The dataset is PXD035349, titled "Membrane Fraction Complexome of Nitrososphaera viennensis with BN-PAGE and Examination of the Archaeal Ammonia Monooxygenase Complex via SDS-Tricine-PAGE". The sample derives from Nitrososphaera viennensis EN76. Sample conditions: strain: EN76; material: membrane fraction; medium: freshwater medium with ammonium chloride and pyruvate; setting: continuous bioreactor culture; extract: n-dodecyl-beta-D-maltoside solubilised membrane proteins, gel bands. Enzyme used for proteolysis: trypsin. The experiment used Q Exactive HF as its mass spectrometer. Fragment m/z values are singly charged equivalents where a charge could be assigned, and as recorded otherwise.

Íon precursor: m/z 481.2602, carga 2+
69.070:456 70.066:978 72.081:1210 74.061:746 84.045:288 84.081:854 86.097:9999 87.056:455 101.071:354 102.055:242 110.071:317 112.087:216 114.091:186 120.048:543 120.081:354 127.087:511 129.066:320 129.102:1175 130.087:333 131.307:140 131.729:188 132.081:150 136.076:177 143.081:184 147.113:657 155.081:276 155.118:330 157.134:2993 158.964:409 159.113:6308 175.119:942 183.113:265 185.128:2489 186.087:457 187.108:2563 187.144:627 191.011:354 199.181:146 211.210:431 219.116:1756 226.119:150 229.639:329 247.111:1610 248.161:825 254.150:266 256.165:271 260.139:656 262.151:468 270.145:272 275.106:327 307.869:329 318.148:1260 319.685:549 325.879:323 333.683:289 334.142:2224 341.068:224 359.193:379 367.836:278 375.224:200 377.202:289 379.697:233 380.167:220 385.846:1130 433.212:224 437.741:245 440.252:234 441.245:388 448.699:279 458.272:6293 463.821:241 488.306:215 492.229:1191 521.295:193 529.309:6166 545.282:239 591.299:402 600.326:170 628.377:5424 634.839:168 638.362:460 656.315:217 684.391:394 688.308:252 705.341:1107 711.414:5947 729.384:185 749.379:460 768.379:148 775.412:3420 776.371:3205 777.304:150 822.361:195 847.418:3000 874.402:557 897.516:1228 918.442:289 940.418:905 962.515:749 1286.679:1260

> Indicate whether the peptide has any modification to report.
Yes. The peptide carries the following: oxidation on M3.

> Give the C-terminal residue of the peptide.
Arginine [R].

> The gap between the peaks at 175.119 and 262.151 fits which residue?
A gap of 87.032 fits serine (S), residue mass 87.032.

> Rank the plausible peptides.
1) SVM(ox)VAPVSR 99%

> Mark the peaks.
70.07 [immonium P] | 72.08 [immonium V] | 112.09 [immonium R-NH3] | 159.11 [a2] | 175.12 [y1] | 187.11 [b2] | 229.64 [y4 2+] | 262.15 [y2] | 270.15 [b3-CH4SO] | 318.15 [internal-M(ox)VA] | 334.14 [b3] | 379.70 [y7-NH3 2+] | 433.21 [b4] | 437.74 [y8 2+] | 440.25 [b5-CH4SO] | 441.25 [y4-NH3] | 458.27 [y4] | 529.31 [y5] | 628.38 [y6] | 711.41 [y7-CH4SO] | 775.41 [y7]

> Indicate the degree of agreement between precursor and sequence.
The theoretical m/z is 481.2604, which gives an error of -0.4 ppm.